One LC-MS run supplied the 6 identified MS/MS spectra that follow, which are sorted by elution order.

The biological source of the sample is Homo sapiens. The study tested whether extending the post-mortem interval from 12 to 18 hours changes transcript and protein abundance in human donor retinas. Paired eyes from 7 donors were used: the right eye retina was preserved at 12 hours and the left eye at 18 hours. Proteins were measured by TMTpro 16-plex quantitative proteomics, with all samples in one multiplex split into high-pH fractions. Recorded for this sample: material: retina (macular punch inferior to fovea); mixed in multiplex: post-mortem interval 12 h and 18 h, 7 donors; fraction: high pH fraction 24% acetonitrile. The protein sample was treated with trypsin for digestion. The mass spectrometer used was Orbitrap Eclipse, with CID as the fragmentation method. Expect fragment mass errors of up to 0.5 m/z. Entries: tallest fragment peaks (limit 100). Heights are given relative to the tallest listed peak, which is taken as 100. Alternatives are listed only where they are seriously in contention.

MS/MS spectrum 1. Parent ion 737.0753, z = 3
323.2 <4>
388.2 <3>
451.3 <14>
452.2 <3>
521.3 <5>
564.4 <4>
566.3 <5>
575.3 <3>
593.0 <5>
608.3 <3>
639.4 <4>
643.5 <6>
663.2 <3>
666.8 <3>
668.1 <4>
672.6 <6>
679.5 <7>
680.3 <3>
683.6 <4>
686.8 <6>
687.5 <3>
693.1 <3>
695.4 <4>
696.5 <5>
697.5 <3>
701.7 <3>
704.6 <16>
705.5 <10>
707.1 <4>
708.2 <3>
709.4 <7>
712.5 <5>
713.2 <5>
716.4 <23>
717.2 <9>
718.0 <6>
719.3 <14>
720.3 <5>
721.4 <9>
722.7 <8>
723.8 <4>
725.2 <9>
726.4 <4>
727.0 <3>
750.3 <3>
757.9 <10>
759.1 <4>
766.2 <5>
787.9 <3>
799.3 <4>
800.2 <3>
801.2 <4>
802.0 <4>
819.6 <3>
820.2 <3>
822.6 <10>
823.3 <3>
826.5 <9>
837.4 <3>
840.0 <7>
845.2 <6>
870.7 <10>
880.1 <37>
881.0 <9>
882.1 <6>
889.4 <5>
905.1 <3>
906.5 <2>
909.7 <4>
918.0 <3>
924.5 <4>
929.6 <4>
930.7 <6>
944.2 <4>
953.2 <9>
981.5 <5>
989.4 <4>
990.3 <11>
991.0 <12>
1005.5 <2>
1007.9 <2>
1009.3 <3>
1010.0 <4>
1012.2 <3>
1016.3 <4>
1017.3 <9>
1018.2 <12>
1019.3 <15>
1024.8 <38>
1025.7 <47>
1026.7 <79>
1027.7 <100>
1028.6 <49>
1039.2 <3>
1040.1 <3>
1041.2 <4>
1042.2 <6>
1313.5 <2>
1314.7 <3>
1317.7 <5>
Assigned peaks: 451.3 (y1), 452.2 (y1 M+1), 521.3 (b2), 566.3 (y2), 608.3 (b3), 679.5 (b4), 680.3 (b4 M+1), 695.4 (y3), 721.4 (y8-18^2), 750.3 (b5), 757.9 (b10^2), 822.6 (b11^2), 837.4 (b6), 880.1 (b12^2), 924.5 (b7), 1025.7 (b8)
Candidate peptides:
1. [TMTpro]-SESAASSTGK[TMTpro]EDK[TMTpro]	0.99
Formula: C74[13C]21H160N18[15N]6O34; Calculated monoisotopic mass: 2208.2055 Da; Intensity explained: 19%; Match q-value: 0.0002; Taxon: Homo sapiens; Observed mass: 2208.204 Da

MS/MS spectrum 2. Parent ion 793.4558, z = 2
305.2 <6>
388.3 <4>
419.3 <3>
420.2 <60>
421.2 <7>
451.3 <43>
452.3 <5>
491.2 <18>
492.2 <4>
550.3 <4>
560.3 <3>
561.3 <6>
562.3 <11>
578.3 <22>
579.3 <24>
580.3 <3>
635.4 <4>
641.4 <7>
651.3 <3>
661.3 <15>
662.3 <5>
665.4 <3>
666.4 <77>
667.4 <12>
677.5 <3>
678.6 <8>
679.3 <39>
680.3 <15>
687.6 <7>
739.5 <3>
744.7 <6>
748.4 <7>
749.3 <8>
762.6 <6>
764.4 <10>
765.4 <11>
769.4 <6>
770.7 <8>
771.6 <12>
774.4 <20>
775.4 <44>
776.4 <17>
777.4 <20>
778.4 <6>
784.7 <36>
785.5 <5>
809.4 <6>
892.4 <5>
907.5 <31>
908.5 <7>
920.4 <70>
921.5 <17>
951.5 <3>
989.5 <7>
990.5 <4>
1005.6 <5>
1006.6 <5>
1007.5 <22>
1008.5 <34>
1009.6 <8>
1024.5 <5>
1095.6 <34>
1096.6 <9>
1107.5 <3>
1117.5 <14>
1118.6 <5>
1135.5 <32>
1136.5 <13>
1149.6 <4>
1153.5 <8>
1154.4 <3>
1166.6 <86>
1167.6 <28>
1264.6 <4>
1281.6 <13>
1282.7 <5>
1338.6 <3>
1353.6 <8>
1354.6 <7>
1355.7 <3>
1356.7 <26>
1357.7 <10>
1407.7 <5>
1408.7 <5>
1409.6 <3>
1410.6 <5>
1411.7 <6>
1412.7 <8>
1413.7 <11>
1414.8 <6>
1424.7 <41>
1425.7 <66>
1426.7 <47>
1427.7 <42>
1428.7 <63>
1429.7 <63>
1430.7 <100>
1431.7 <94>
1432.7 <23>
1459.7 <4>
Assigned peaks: 420.2 (b1), 421.2 (b1 M+1), 451.3 (y1), 452.3 (y1 M+1), 491.2 (b2), 492.2 (b2 M+1), 550.3 (a3), 560.3 (b3-18), 561.3 (y2-18), 562.3 (y2-17), 578.3 (b3), 579.3 (y2), 580.3 (y2 M+1), 651.3 (a4), 661.3 (b4-18), 662.3 (b4-18 M+1), 666.4 (y3), 667.4 (y3 M+1), 679.3 (b4), 680.3 (b4 M+1), 764.4 (a5), 774.4 (b5-18), 777.4 (y4-17), 778.4 (y4-17 M+1), 784.7 (p-18^2), 907.5 (y5), 908.5 (y5 M+1), 920.4 (b6), 921.5 (b6 M+1), 989.5 (b7-18), 1007.5 (b7), 1008.5 (y6), 1009.6 (y6 M+1), 1095.6 (y7), 1096.6 (y7 M+1), 1117.5 (b8-18), 1135.5 (b8), 1136.5 (b8 M+1), 1149.6 (y8-17), 1166.6 (y8), 1167.6 (y8 M+1)
Candidate peptides:
1. [TMTpro]-DASTLQSQK[TMTpro]	0.99
Formula: C55[13C]14H118N14[15N]4O23; Calculated monoisotopic mass: 1584.8968 Da; Intensity explained: 50%; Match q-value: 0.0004; Taxon: Homo sapiens; Observed mass: 1584.897 Da

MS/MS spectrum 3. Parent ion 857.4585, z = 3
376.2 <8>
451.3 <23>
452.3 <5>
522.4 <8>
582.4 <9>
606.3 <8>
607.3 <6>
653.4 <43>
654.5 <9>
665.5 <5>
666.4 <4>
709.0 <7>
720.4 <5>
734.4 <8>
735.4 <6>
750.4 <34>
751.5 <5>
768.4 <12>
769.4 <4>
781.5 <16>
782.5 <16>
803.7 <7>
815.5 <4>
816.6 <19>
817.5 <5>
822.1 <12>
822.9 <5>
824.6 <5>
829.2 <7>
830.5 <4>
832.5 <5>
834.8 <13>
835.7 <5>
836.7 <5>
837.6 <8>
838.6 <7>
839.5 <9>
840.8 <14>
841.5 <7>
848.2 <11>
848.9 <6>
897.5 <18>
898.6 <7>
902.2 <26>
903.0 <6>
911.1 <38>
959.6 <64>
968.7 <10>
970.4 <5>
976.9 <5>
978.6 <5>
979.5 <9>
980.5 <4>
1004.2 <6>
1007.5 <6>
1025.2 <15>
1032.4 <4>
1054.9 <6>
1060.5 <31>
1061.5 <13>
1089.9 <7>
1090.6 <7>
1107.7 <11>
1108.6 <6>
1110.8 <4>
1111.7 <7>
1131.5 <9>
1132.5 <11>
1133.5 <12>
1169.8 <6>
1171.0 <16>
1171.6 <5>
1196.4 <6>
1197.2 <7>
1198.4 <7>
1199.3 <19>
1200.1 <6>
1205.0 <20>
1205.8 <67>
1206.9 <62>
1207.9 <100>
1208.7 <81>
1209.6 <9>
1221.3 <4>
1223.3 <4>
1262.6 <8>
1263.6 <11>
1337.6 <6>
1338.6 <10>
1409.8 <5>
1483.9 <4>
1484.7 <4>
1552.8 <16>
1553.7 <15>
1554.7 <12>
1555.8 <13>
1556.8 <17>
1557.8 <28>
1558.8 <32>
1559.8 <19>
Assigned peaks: 451.3 (y1), 452.3 (y1 M+1), 522.4 (y2), 653.4 (y3), 654.5 (y3 M+1), 709.0 (y7^2), 750.4 (b5), 768.4 (y4), 769.4 (y4 M+1), 837.6 (b10^2), 897.5 (y5), 898.6 (y5 M+1), 902.2 (b11^2 or y10-18^2), 911.1 (y10^2), 959.6 (b12^2), 968.7 (y11^2), 1004.2 (y12^2), 1007.5 (b7), 1025.2 (b13^2), 1060.5 (b14^2)
Candidate peptides:
1. [TMTpro]-SATADQEFSK[TMTpro]EDMAK[TMTpro]	0.99
Formula: C92[13C]21H183N21[15N]6O37S; Calculated monoisotopic mass: 2569.3516 Da; Intensity explained: 27%; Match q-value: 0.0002; Taxon: Homo sapiens; Observed mass: 2569.354 Da

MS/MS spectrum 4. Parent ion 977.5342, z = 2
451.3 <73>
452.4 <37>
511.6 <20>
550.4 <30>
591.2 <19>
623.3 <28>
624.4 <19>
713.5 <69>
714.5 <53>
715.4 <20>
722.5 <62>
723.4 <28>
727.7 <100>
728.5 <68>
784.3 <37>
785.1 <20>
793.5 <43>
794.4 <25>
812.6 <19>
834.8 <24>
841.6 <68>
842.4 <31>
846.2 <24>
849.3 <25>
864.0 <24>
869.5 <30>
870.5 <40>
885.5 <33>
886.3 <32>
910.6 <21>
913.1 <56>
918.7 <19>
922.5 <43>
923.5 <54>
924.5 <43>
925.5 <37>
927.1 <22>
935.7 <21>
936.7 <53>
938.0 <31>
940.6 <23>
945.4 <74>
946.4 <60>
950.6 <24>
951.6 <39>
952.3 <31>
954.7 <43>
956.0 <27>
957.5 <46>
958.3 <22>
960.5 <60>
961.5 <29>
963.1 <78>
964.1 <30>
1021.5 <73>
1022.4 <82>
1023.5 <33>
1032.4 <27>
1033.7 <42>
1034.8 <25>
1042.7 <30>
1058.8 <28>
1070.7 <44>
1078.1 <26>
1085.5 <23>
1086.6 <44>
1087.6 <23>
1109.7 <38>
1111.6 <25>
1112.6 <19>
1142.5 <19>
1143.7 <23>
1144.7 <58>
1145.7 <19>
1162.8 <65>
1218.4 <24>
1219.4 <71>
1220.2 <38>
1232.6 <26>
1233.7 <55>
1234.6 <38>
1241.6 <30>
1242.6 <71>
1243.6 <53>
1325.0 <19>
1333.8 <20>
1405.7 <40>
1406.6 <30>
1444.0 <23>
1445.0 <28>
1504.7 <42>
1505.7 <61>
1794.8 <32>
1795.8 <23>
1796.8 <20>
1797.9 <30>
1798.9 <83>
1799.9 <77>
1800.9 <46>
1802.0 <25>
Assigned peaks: 451.3 (y1), 550.4 (y2), 623.3 (b3), 713.5 (y3), 722.5 (b4), 723.4 (b4 M+1), 793.5 (b5), 794.4 (b5 M+1), 812.6 (y4), 869.5 (y5), 922.5 (b6), 1032.4 (y6), 1085.5 (b7), 1142.5 (b8), 1143.7 (y7-18), 1232.6 (y8), 1241.6 (b9)
Candidate peptides:
1. [TMTpro]-SC[Carbamidomethyl]AVAEYGVYVK[TMTpro]	0.90
Formula: C76[13C]14H142N16[15N]4O25S; Calculated monoisotopic mass: 1953.0527 Da; Intensity explained: 16%; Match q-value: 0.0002; Observed mass: 1953.054 Da

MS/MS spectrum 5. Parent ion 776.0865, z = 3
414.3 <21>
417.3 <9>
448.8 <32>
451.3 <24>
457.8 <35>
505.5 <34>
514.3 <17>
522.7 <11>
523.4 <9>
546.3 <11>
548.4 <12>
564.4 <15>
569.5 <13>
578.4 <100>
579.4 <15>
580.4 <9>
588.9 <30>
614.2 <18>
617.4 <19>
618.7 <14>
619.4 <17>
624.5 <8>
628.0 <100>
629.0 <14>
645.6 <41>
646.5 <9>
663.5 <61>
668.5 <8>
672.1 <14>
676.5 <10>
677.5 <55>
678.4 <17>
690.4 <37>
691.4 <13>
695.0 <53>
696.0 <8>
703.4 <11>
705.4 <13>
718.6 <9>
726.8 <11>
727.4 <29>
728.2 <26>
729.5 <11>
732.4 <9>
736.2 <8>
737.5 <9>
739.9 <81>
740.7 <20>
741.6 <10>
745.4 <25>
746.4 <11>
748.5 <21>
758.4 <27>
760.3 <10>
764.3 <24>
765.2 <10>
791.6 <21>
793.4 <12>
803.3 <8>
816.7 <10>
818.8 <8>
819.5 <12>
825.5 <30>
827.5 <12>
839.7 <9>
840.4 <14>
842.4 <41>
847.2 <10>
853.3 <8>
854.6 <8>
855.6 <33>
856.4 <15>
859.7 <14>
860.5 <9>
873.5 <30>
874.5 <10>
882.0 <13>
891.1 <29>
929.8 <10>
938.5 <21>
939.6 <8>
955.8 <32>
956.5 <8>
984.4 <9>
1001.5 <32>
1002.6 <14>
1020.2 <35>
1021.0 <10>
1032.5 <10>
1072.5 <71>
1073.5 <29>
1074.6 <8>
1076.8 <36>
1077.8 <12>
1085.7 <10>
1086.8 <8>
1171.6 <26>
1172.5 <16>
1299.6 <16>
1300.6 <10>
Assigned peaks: 414.3 (b5^2), 417.3 (y3), 457.8 (b6^2), 514.3 (b7^2), 546.3 (y4), 578.4 (b8^2), 617.4 (y5), 619.4 (b3), 628.0 (b9^2), 663.5 (b10^2), 690.4 (b4), 691.4 (b4 M+1), 727.4 (b11^2 or y6-18), 745.4 (y6), 746.4 (y6 M+1), 791.6 (b12^2), 818.8 (y14^2), 827.5 (b5), 854.6 (y15^2), 855.6 (b13^2), 873.5 (y7), 874.5 (y7 M+1), 891.1 (b14^2), 955.8 (b15^2), 1001.5 (y8), 1002.6 (y8 M+1), 1020.2 (b16^2), 1072.5 (y9), 1073.5 (y9 M+1), 1076.8 (b17^2), 1171.6 (y10), 1172.5 (y10 M+1), 1299.6 (y11), 1300.6 (y11 M+1)
Candidate peptides:
1. [TMTpro]-SNLAHSLQVAQQQAEELR	0.99
Formula: C92[13C]7H165N29[15N]2O33; Calculated monoisotopic mass: 2325.2362 Da; Intensity explained: 47%; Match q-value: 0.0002; Taxon: Homo sapiens; Observed mass: 2325.238 Da

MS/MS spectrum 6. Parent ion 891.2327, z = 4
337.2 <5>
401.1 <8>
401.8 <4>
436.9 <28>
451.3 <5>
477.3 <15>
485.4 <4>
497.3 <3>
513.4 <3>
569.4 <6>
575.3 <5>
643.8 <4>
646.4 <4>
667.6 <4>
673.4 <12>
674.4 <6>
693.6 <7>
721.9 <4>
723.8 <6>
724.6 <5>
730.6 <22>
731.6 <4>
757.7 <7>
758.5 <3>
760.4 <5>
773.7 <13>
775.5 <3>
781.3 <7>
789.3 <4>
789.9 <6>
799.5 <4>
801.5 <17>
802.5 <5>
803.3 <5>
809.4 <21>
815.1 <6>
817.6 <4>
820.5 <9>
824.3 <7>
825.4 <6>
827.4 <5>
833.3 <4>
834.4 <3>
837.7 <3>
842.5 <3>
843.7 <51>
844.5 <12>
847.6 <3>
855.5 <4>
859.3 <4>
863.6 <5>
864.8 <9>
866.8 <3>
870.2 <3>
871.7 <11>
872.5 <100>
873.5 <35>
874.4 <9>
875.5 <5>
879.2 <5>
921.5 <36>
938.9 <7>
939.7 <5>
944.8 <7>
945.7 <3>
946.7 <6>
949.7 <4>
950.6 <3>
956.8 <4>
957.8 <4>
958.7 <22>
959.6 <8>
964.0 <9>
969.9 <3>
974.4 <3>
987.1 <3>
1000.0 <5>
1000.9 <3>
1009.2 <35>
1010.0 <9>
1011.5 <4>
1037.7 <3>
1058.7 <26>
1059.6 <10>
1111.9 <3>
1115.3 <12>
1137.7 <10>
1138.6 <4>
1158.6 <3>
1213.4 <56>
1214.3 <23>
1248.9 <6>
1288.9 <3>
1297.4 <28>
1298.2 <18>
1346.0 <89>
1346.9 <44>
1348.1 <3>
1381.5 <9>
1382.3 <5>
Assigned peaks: 436.9 (b6^2), 477.3 (b2), 497.3 (y5), 673.4 (b4), 674.4 (b4 M+1), 730.6 (y14^2), 773.7 (b13^2), 799.5 (y7-17), 801.5 (b5), 802.5 (b5 M+1), 809.4 (y23^3), 843.7 (y16^2), 855.5 (b6-17), 872.5 (b6), 873.5 (b6 M+1), 921.5 (y27^3), 958.7 (y18^2), 964.0 (y28^3), 1009.2 (y19^2), 1058.7 (y20^2), 1059.6 (y10), 1115.3 (y21^2), 1137.7 (b9), 1138.6 (b9 M+1), 1213.4 (y23^2), 1297.4 (y25^2), 1346.0 (y26^2), 1381.5 (y27^2)
Candidate peptides:
1. [TMTpro]-TAPVQAPPAPVIVTETPEPAMTSGVYRPPGAR	0.99
Formula: C153[13C]7H258N40[15N]2O47S; Calculated monoisotopic mass: 3560.8986 Da; Intensity explained: 62%; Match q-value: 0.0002; Taxon: Homo sapiens; Observed mass: 3560.902 Da